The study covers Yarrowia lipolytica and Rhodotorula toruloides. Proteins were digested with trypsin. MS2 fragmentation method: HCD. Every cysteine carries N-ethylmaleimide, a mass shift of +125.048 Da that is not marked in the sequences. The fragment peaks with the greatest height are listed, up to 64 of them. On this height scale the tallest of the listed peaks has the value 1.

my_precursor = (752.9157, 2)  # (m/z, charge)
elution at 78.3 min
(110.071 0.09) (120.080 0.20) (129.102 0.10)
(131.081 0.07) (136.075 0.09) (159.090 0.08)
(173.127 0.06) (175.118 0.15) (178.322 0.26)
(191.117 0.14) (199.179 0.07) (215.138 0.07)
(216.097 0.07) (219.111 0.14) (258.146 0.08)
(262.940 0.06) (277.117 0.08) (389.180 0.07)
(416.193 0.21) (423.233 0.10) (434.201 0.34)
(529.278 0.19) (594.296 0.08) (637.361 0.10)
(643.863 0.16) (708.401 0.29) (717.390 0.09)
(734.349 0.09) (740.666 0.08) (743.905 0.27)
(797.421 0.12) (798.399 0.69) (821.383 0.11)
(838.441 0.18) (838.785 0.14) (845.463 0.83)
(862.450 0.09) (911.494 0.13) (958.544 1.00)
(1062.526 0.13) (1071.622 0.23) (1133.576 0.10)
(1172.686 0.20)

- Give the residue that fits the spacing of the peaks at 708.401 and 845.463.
  A residue mass of 137.059, that of histidine (H), matches the observed gap of 137.062.

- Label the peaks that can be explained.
  175.118 [y1], 637.361 [y5], 708.401 [y6], 845.463 [y7], 423.233 [y7 2+], 958.544 [y8], 1071.622 [y9], 1172.686 [y10], 643.863 [y11 2+], 717.390 [y12 2+], 219.111 [b2], 434.201 [b4], 797.421 [b7], 416.193 [b4-H2O], 529.278 [b5-H2O], 191.117 [a2], 743.905 [precursor-H2O 2+], 215.138 [int TI], 216.097 [int NT], 110.071 [immonium H], 120.080 [immonium F]

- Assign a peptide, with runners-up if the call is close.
  AFNTILHAFTTLR
Confidence: 99%

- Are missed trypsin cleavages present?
  Zero missed sites.

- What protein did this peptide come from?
  BY PROTMAP: gi|472582692|gb|EMS20370.1| pentatricopeptide repeat protein [Rhodosporidium toruloides NP11] gi|647398986|emb|CDR43350.1| RHTO0S08e00386g1_1 [Rhodosporidium toruloides] (FGENESH: predicted gene_5.269, A0A0K3CD92, Rhodotorula toruloides), residues 519 to 531.